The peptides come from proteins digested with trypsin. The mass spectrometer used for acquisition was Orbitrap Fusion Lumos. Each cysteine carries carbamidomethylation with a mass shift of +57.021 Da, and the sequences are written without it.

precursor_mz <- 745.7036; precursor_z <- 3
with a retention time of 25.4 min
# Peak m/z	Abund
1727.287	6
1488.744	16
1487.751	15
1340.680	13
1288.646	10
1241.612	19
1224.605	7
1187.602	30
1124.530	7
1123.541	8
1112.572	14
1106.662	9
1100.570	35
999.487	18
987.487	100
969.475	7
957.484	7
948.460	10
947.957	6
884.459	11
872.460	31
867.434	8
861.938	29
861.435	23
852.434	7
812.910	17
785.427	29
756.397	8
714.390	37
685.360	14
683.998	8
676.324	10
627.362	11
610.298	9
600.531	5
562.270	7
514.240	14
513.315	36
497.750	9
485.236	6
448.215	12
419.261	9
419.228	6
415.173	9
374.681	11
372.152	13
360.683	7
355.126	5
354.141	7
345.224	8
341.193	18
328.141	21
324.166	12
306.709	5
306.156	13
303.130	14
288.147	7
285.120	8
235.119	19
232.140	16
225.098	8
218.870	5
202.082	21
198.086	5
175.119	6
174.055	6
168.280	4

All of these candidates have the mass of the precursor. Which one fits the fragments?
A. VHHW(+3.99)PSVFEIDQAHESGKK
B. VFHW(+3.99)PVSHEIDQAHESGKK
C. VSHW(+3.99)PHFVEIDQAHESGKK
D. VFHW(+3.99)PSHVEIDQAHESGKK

VSHW(+3.99)PHFVEIDQAHESGKK, labeled C.

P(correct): 90%
Peak assignments:
861.938: y15^2 iso1
861.435: y15^2
1241.612: y11
999.487: y9
812.910: y14^2
1488.744: y13 iso1
1487.751: y13
685.360: y6
514.240: b4
1112.572: y10
1340.680: y12
324.166: b3
448.215: b7^2
374.681: b6^2
884.459: y8
948.460: y16-NH3^2 iso1
676.324: b11^2
610.298: int(PHFVE)
415.173: int(SHW(+3.99))
419.261: y4
497.750: b8^2
1123.541: b9
756.397: y7
867.434: y8-NH3
562.270: b9^2
852.434: y15-H2O^2
354.141: int(HES)
947.957: y16-NH3^2